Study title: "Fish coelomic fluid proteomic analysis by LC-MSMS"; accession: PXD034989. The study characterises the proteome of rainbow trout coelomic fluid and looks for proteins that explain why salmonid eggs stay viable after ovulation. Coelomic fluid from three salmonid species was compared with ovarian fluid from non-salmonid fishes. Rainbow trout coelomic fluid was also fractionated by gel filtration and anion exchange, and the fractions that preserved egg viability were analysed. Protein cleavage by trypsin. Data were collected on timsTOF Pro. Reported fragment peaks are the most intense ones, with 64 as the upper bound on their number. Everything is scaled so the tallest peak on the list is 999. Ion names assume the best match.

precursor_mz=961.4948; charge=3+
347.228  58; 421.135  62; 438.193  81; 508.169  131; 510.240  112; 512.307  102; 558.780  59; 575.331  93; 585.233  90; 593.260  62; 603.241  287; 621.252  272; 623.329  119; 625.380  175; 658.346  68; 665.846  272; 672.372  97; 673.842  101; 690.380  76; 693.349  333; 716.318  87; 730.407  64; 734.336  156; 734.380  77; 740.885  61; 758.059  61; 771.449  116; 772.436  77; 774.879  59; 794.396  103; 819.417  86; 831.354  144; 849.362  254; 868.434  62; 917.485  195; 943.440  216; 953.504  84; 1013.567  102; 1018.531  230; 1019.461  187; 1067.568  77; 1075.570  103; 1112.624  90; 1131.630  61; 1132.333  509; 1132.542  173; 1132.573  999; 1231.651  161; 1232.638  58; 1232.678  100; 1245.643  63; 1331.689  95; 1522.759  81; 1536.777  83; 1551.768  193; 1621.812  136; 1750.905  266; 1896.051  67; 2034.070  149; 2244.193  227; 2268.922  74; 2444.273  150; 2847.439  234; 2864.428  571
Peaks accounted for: y3 = 347.228 | y5 = 575.331 | y8 = 917.485 | y9 = 1018.531 | y10 = 1132.573 | y11 = 1231.651 | y14 = 1536.777 | y15^2 = 819.417 | y19 = 2034.070 | y21^2 = 1131.630 | b4 = 421.135 | b5 = 508.169 | b6 = 621.252 | b7 = 734.336 | b8 = 849.362 | b10 = 1019.461 | b11 = 1132.542 | b12 = 1245.643 | b17 = 1750.905 | y12-17^2 = 658.346 | y21-18 = 2244.193 | y23-18 = 2444.273 | b6-18 = 603.241 | b7-18 = 716.318 | b8-18 = 831.354 | a6 = 593.260
Call: DASM(+15.99)SILDIGLLTGFTVNTNDLDLLSK [99%]
Elemental formula: C125H208N30O45S; Calculated mass: 2881.4631 Da; Cleavages seen: 15 of 26; Neutral mass: 2881.463 Da; Residues whose order the peaks leave open: D1-M4, I9-G10, G14-T16, N20-L22, D23-L24, L25-K27